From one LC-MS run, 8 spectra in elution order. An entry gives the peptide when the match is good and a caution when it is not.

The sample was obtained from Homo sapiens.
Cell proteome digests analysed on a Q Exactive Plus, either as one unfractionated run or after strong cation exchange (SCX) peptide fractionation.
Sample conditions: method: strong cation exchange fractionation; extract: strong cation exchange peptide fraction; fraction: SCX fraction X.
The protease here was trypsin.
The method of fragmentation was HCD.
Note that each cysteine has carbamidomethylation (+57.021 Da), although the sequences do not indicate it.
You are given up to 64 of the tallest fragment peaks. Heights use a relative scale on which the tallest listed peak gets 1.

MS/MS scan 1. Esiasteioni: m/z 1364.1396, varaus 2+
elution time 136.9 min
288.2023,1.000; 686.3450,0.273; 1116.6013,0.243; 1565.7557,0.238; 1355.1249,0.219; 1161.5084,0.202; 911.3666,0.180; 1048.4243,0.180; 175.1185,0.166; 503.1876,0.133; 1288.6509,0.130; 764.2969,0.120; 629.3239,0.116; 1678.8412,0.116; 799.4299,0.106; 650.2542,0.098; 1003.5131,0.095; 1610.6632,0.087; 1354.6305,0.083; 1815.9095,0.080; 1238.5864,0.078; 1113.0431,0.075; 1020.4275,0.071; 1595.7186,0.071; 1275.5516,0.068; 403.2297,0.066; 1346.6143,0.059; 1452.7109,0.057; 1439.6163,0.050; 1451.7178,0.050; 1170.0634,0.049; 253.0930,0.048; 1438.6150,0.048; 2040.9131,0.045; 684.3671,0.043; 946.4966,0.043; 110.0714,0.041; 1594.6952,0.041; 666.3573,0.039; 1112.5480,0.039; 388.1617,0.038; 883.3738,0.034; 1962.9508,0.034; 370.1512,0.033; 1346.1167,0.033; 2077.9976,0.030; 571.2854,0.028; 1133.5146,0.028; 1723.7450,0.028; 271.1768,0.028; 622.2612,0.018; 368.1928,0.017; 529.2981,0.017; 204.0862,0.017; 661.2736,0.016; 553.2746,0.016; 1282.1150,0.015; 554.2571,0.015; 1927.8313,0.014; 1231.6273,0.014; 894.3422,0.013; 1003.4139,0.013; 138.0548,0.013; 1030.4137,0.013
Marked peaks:
- 175.12: y1
- 288.20: y2
- 403.23: y3
- 629.32: y5
- 686.35: y6
- 799.43: y7
- 946.50: y8
- 1003.51: y9
- 1116.60: y10
- 1231.63: y11
- 1288.65: y12
- 1451.72: y13
- 1565.76: y14
- 1678.84: y15
- 1815.91: y16
- 1962.95: y17
- 1112.55: y19++
- 1170.06: y20++
- 1238.59: y21++
- 388.16: b3
- 503.19: b4
- 650.25: b5
- 764.30: b6
- 911.37: b7
- 1048.42: b8
- 1161.51: b9
- 1275.55: b10
- 1438.62: b11
- 1610.66: b13
- 1723.75: b14
- 1927.83: b16
- 2040.91: b17
- 271.18: y2-NH3
- 370.15: b3-H2O
- 894.34: b7-NH3
- 1030.41: b8-H2O
- 622.26: a5
- 883.37: a7
- 1020.43: a8
- 1133.51: a9
- 1354.63: precursor-H2O++
- 1355.12: precursor-NH3++
- 253.09: int. HD
- 110.07: imm H
- 1113.04: y19++ M+1
- 1439.62: b11 M+1
- 1452.71: y13 M+1
Likeliest peptide: YSHDFNFHINYGDLGFLGPEDLR as its M+1 isotope (highly likely)
Source protein: Hypoxia up-regulated protein 1 (HYOU1, Q9Y4L1)

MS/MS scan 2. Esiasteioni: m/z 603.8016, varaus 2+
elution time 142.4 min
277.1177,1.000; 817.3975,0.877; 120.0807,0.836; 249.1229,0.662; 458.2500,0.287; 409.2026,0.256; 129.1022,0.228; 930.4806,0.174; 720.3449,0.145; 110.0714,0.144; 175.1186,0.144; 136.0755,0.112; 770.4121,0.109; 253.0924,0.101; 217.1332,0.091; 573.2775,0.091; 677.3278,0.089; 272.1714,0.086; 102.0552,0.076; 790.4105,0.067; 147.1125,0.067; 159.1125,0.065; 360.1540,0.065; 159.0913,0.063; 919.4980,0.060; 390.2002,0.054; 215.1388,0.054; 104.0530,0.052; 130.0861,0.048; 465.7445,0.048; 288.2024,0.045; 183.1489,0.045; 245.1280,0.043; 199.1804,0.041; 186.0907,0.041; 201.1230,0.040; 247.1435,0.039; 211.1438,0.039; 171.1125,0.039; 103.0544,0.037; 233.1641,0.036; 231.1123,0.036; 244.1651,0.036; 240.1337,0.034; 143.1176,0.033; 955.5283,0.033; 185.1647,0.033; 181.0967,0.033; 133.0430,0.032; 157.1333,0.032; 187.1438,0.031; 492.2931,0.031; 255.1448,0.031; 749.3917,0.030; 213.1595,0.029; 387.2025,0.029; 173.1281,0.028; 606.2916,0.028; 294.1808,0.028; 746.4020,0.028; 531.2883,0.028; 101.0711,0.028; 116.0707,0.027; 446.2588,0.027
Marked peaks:
- 175.12: y1
- 272.17: y2
- 458.25: y3
- 573.28: y4
- 720.34: y5
- 817.40: y6
- 409.20: y6++
- 930.48: y7
- 465.74: y7++
- 277.12: b2
- 390.20: b3
- 255.14: y2-NH3
- 249.12: a2
- 183.15: int. LP-CO
- 211.14: int. LP
- 217.13: int. PF-CO
- 245.13: int. PF
- 360.15: int. PFD
- 102.06: imm E
- 120.08: imm F
- 159.09: imm W
Likeliest peptide: FELPFDWPR (almost certain)
Source protein: Histone-lysine N-methyltransferase 2D (KMT2D, O14686)

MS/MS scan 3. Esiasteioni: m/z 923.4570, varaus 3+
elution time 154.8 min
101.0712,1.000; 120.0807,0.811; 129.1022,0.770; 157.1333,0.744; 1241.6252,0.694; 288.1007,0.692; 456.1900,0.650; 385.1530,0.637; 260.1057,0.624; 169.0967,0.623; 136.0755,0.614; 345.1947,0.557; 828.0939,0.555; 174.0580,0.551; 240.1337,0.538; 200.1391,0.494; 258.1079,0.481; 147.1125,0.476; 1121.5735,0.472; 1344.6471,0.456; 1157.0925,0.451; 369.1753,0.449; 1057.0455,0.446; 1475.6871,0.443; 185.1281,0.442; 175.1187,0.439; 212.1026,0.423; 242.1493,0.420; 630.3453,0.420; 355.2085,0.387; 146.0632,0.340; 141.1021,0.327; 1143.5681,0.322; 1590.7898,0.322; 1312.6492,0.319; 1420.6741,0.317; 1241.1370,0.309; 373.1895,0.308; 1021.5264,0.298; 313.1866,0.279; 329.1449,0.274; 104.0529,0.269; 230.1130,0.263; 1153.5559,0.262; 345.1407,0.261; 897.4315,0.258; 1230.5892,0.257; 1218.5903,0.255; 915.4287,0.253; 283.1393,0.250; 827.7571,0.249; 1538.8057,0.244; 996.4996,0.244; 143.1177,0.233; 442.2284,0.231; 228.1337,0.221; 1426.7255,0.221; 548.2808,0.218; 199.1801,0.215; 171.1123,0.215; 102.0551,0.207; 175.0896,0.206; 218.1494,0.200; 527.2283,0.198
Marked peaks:
- 147.11: y1
- 548.28: y4
- 1241.63: y10
- 1312.65: y11
- 1538.81: y13
- 1021.53: y17++
- 1057.05: y18++
- 1121.57: y19++
- 1157.09: y20++
- 1241.14: y22++
- 827.76: y22+++
- 174.06: b1
- 288.10: b2
- 385.15: b3
- 456.19: b4
- 527.23: b5
- 129.10: y1-H2O
- 146.06: a1
- 260.11: a2
- 240.13: int. PAA
- 283.14: int. NPA
- 369.18: int. PAAE
- 102.06: imm E
- 104.05: imm M
- 120.08: imm F
- 136.08: imm Y
- 828.09: y22+++ M+1
Likeliest peptide: [+42.0106]-MNPAAEAEFNILLATDSYKVTHYK (almost certain)
Source protein: Nicotinamide phosphoribosyltransferase (NAMPT, P43490)

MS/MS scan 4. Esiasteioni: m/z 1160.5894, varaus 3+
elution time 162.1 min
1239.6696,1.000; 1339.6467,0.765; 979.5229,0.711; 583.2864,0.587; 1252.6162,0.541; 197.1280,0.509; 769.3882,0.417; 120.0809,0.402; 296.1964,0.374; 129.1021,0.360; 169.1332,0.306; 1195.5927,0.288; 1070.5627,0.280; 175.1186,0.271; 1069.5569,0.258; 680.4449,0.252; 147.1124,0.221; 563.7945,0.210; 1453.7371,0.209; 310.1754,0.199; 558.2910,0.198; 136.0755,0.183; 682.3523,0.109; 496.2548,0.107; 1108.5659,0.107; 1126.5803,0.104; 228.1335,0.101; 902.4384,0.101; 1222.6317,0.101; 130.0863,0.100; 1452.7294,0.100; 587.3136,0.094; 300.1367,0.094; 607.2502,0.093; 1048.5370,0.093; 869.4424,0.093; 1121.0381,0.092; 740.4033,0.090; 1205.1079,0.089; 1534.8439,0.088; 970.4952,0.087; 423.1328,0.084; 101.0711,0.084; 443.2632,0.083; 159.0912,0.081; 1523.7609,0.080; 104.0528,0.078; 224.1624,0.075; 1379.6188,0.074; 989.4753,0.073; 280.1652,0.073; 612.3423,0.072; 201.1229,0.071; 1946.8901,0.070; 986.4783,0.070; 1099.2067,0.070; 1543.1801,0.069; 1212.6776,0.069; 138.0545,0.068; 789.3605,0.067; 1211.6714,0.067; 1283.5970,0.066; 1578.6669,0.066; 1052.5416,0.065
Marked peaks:
- 147.11: y1
- 310.18: y2
- 496.25: y3
- 583.29: y4
- 682.35: y5
- 769.39: y6
- 979.52: y8
- 1108.57: y9
- 1195.59: y10
- 1252.62: y11
- 1339.65: y12
- 1452.73: y13
- 1523.76: y14
- 1121.04: y20++
- 612.34: b5
- 740.40: b6
- 869.44: b7
- 970.50: b8
- 1069.56: b9
- 1126.58: b10
- 563.79: b10++
- 1239.67: b11
- 1534.84: b14
- 129.10: y1-H2O
- 130.09: y1-NH3
- 1052.54: b9-NH3
- 1222.63: b11-NH3
- 101.07: a1
- 1211.67: a11
- 169.13: int. PV-CO
- 197.13: int. PV
- 201.12: int. TV
- 228.13: int. VQ
- 296.20: int. PVV
- 423.13: int. FDC
- 443.26: int. PVVF
- 558.29: int. PVVFD
- 120.08: imm F
- 136.08: imm Y
- 159.09: imm W
- 1070.56: b9 M+1
- 1212.68: a11 M+1
Likeliest peptide: QLRDVQETVGLPVVFDCAISGSEPISVSWYK (almost certain)
Source protein: Titin (TTN, Q8WZ42)

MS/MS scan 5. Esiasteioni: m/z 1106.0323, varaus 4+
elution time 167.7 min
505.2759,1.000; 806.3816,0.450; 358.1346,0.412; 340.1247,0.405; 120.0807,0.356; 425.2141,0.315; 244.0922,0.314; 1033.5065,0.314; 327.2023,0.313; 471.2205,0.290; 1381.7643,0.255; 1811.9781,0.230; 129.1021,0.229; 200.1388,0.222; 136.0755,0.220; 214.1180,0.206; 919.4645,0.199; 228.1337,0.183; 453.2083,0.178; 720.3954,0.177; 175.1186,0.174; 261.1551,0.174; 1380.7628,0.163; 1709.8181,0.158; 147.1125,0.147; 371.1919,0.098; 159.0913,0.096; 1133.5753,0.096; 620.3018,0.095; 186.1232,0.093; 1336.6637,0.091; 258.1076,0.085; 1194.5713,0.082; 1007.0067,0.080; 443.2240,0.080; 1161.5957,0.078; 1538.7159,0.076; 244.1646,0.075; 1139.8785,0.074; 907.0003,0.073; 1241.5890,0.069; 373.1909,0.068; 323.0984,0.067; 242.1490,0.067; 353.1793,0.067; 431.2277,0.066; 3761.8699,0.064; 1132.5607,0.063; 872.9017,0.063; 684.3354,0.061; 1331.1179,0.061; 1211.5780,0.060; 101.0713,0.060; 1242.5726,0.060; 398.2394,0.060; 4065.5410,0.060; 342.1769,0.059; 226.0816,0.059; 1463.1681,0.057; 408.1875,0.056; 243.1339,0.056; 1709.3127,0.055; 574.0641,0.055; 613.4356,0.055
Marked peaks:
- 147.11: y1
- 261.16: y2
- 505.28: y4
- 620.30: y5
- 806.38: y6
- 919.46: y7
- 1033.51: y8
- 1336.66: y11
- 1538.72: y13
- 244.09: b2
- 358.13: b3
- 471.22: b4
- 129.10: y1-H2O
- 226.08: b2-H2O
- 340.12: b3-H2O
- 453.21: b4-H2O
- 443.22: a4
- 186.12: int. VN-CO
- 200.14: int. NI-CO
- 214.12: int. VN
- 228.13: int. NI
- 242.15: int. QI
- 243.13: int. IE
- 258.11: int. EQ
- 327.20: int. VNI
- 342.18: int. NNI
- 353.18: int. IEQ-H2O
- 371.19: int. IEQ
- 398.24: int. VNAI
- 101.07: imm Q
- 120.08: imm F
- 136.08: imm Y
- 159.09: imm W
Likeliest peptide: ENNIEQIYPVNAISFHNIHNTFATGGSDGFVNIWDPFNK as its M+1 isotope (about even); alternatively ENNIEQIYPVN[+0.9840]AISFHNIHNTFATGGSDGFVNIWDPFNK (less likely); alternatively ENNIEQIYPVNAISFHNIHN[+0.9840]TFATGGSDGFVNIWDPFNK (less likely); alternatively ENNIEQIYPVNAISFHN[+0.9840]IHNTFATGGSDGFVNIWDPFNK (less likely)
Source protein: Mitotic checkpoint protein BUB3 (BUB3, O43684)

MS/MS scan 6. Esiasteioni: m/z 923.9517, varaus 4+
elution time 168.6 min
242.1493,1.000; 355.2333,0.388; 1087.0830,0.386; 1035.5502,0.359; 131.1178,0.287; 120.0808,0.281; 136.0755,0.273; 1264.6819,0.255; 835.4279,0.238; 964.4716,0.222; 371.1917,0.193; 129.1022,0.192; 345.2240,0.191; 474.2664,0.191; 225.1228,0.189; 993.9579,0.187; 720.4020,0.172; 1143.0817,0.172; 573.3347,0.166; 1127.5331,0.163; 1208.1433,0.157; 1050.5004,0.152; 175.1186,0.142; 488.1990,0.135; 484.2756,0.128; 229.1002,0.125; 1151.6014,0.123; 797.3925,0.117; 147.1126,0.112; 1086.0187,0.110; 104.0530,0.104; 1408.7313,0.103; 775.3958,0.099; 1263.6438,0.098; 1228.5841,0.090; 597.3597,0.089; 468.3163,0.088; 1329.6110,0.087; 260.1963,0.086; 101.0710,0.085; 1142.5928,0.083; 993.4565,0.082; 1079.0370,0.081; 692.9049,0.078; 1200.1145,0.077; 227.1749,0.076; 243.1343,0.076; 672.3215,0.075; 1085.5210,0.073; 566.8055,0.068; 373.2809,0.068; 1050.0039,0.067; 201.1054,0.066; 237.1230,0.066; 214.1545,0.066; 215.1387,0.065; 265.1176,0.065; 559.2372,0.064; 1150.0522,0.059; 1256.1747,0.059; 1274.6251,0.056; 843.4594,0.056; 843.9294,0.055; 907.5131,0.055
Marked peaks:
- 175.12: y1
- 345.22: y3
- 474.27: y4
- 573.33: y5
- 720.40: y6
- 835.43: y7
- 964.47: y8
- 1127.53: y9
- 1228.58: y10
- 993.46: y17++
- 1050.00: y18++
- 1085.52: y19++
- 775.40: b6
- 1035.55: b8
- 566.81: b9++
- 1263.64: b10
- 797.39: b13++
- 488.20: int. PMMQ
- 559.24: int. PMMQA
- 672.32: int. PMMQAI
- 101.07: imm Q
- 104.05: imm M
- 120.08: imm F
- 136.08: imm Y
- 993.96: y17++ M+1
- 1050.50: y18++ M+1
- 1086.02: y19++ M+1
Likeliest peptide: KIEFEQFLPMMQAISNNKDQATYEDFVEGLR as its M+1 isotope (about even); alternatively KIEFEQFLPMMQAISNN[+0.9840]KDQATYEDFVEGLR (less likely); alternatively KIEFEQFLPMMQAISN[+0.9840]NKDQATYEDFVEGLR (less likely); alternatively KIEFEQFLPMMQAISNNKDQ[+0.9840]ATYEDFVEGLR (less likely)
Source protein: Myosin light chain 1/3, skeletal muscle isoform (MYL1, P05976)

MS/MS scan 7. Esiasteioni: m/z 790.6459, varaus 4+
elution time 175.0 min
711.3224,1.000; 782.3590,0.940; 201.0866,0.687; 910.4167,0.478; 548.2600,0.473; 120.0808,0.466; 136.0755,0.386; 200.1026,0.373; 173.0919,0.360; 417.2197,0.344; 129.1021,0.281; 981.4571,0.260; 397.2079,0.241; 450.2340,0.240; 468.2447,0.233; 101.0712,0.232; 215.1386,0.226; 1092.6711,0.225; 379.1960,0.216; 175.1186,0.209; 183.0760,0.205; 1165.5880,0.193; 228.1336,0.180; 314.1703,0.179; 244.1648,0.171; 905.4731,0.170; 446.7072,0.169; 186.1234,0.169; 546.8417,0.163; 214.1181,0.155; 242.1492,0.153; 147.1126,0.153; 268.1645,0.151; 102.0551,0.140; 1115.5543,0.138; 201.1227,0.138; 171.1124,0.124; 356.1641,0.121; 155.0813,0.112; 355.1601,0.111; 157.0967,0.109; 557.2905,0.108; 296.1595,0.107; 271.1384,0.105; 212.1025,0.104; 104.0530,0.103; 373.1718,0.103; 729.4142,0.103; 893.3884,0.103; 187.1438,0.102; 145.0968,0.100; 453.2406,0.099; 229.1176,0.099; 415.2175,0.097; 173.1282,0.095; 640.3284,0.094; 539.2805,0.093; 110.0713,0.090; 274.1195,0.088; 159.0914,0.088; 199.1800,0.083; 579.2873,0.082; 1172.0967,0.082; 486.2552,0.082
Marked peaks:
- 175.12: y1
- 417.22: y3
- 548.26: y4
- 711.32: y5
- 356.16: y5++
- 782.36: y6
- 910.42: y7
- 981.46: y8
- 201.09: b2
- 314.17: b3
- 415.22: b4
- 486.26: b5
- 557.29: b6
- 893.39: y7-NH3
- 183.08: b2-H2O
- 296.16: b3-H2O
- 397.21: b4-H2O
- 468.24: b5-H2O
- 539.28: b6-H2O
- 640.33: b7-H2O
- 102.06: a1
- 173.09: a2
- 129.10: int. VG-CO
- 157.10: int. VG
- 171.11: int. VA
- 186.12: int. NV-CO
- 187.14: int. IT-CO
- 200.10: int. AQ
- 214.12: int. NV
- 215.14: int. IT
- 228.13: int. LN
- 271.14: int. NVG
- 274.12: int. CL
- 101.07: imm Q
- 104.05: imm M
- 110.07: imm H
- 136.08: imm Y
Likeliest peptide: EAITAATCLTEALVDHLNVGVAQAYMNQR (highly likely)
Source protein: Biogenesis of lysosome-related organelles complex 1 subunit 1 (BLOC1S1, P78537)

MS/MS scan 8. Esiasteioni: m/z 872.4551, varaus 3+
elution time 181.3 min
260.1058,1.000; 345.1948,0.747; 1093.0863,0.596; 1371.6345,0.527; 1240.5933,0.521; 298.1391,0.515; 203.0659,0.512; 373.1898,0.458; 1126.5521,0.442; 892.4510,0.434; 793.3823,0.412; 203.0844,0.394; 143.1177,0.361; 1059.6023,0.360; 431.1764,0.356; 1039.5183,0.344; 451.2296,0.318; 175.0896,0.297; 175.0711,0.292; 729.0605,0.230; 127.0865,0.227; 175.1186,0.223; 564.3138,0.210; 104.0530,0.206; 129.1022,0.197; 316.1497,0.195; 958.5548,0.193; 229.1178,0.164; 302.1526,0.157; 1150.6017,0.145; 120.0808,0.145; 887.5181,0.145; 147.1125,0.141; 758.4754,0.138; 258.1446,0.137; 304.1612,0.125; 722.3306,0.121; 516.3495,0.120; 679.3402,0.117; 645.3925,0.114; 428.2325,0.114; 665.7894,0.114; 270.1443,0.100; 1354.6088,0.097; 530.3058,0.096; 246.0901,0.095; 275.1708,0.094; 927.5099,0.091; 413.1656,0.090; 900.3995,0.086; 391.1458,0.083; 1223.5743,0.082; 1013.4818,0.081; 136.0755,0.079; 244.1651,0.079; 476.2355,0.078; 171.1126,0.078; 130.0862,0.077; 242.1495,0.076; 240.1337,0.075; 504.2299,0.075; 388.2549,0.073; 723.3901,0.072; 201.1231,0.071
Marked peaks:
- 147.11: y1
- 275.17: y2
- 388.25: y3
- 516.35: y4
- 645.39: y5
- 758.48: y6
- 887.52: y7
- 958.55: y8
- 1059.60: y9
- 530.31: y9++
- 927.51: y16++
- 1093.09: y19++
- 1150.60: y20++
- 203.07: b2
- 316.15: b3
- 431.18: b4
- 665.79: b12++
- 722.33: b13++
- 129.10: y1-H2O
- 130.09: y1-NH3
- 258.14: y2-NH3
- 298.14: b3-H2O
- 413.17: b4-H2O
- 175.07: a2
- 373.19: int. MQL
- 104.05: imm M
- 120.08: imm F
Likeliest peptide: DSLDPSFTHAMQLLTAEIEKIQK (almost certain)
Source protein: KH domain-containing, RNA-binding, signal transduction-associated protein 1 (KHDRBS1, Q07666)